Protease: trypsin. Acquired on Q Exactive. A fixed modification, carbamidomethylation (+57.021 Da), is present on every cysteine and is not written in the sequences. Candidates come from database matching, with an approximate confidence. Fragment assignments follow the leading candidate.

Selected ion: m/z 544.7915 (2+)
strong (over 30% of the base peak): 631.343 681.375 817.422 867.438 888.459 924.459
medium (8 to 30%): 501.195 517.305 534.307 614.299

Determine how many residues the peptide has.
Its length is 9 residues.

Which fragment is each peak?
517.305 = y4, 631.343 = y5 +N, 817.422 = y6 +W, 888.459 = y7 +A, 924.459 = b8-H2O

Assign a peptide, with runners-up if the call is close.
SLAWNELQK, high

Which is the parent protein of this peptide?
Galactolipid galactosyltransferase SFR2, chloroplastic (SFR2, Q93Y07), residues 520 to 528 (other genes whose proteins hold it: 1).

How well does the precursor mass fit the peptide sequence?
The calculated m/z equals 544.7904; accordingly, the error equals +2.1 ppm.

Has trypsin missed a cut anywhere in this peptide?
No site was missed.